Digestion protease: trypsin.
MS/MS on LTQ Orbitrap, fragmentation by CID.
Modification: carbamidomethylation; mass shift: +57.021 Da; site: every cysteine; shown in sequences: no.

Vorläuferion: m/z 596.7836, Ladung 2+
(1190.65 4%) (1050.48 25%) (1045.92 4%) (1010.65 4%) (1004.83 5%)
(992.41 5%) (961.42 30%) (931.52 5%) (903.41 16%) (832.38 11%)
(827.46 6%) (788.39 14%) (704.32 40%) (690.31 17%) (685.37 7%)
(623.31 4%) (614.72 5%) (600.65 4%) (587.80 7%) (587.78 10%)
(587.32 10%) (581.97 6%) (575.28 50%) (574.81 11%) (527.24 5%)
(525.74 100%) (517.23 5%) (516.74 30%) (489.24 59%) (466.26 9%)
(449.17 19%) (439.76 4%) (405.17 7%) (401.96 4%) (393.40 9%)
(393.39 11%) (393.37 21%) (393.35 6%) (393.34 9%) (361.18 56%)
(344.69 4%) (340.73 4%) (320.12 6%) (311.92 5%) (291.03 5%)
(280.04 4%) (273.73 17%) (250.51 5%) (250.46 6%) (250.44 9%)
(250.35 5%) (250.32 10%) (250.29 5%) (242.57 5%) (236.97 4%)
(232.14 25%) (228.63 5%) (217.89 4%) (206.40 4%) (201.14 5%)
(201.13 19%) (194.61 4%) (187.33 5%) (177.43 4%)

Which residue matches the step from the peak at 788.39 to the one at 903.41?
The gap is 115.02, which matches aspartate (D), residue mass 115.03.

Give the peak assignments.
  232.14 y2
  361.18 y3
  489.24 y4
  788.39 y7
  903.41 y8
  1050.48 y9
  525.74 y9++
  405.17 b3
  704.32 b6
  832.38 b7
  961.42 b8
  516.74 y9-H2O++
  517.23 y9-NH3++
  587.78 prec-H2O++
  320.12 int. FDG
  449.17 int. FDGE

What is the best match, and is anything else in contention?
[+43.0058]-VFDGELQEGR, highly likely

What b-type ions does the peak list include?
b3, b6, b7 and b8.

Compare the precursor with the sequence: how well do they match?
Expected m/z 596.7833; deviation +0.5 ppm.